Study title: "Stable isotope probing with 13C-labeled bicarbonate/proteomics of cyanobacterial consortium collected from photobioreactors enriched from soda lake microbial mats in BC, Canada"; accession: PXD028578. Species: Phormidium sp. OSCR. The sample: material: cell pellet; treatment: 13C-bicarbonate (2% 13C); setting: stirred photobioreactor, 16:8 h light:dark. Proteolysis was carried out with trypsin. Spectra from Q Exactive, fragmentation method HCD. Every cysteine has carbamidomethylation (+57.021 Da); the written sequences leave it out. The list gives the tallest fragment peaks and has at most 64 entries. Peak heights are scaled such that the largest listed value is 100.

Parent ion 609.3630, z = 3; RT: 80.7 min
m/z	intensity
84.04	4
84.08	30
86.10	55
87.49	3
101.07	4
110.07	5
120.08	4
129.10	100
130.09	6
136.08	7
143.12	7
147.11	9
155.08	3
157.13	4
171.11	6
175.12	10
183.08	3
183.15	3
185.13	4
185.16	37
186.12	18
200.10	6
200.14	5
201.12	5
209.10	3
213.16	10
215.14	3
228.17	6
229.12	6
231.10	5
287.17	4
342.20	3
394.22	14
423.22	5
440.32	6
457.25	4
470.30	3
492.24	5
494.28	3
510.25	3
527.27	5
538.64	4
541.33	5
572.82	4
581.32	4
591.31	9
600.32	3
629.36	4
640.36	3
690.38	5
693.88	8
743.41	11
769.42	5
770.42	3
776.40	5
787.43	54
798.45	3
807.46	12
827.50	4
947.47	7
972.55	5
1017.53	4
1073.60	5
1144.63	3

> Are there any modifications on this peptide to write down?
No, there is none to report.

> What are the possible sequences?
IVKVELATGKPGTNTGLK
Estimated probability: 99%
Close rivals: none

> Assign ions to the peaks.
y1 +K 147.11
y7 690.38
y8 +P 787.43
y8^2 394.22
y10 +GK 972.55
y11 +T 1073.60
y12 +A 1144.63
y12^2 572.82
y13^2 +L 629.36
y14^2 +E 693.88
y15^2 +V 743.41
y16^2 +K 807.46
y16^3 538.64
b2 +IV 213.16
b4 +KV 440.32
y1-18 129.10
y1-17 130.09
y4-17^2 201.12
y8-18 769.42
y16-18^2 798.45
a2 185.16
internal-GL-28 143.12
internal-PG 155.08
internal-LA-28 157.13
internal-GL 171.11
internal-LA 185.13
internal-GK 186.12
internal-VK 228.17
internal-VE 229.12
internal-TGK 287.17
internal-VEL 342.20
internal-KVEL 470.30
E-18 immonium 84.04
K-17 immonium 84.08
L/I immonium 86.10